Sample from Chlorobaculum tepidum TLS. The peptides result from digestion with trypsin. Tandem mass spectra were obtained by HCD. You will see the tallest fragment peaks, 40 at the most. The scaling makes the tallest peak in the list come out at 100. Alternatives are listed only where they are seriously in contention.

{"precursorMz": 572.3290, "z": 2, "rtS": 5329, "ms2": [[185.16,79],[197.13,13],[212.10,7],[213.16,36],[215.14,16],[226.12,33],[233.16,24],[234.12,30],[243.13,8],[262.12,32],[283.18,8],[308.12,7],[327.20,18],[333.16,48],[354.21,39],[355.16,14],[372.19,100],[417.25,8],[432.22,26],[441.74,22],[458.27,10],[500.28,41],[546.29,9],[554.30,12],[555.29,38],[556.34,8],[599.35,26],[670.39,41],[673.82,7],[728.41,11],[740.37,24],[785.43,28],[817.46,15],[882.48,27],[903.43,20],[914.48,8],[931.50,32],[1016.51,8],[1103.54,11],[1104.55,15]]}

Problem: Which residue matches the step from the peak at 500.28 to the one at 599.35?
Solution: gap=99.07; residue=valine (V); residue mass=99.07

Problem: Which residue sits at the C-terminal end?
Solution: Glutamine, symbol Q.

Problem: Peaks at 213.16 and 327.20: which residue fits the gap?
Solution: They sit 114.04 apart, and that matches asparagine (N) (residue mass 114.04).

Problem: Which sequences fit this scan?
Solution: LVNFAVKPQQ
Confidence: confident, 99%

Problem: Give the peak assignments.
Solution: 372.19 (y3) | 500.28 (y4) | 599.35 (y5) | 670.39 (y6) | 817.46 (y7) | 931.50 (y8) | 213.16 (b2) | 327.20 (b3) | 355.16 (y3-NH3) | 914.48 (y8-NH3) | 185.16 (a2) | 226.12 (int(PQ)) | 234.12 (int(NF-CO)) | 262.12 (int(NF)) | 333.16 (int(NFA)) | 354.21 (int(KPQ)) | 432.22 (int(VNFA))
Probable second peptide in the scan: LEM(+15.99)GYSLYGHEIER/3 at m/z 571.60, with 243.13 (b2) | 417.25 (y3) | 546.29 (y4) | 740.37 (y6) | 903.43 (y7) | 1016.51 (y8) | 1103.54 (y9)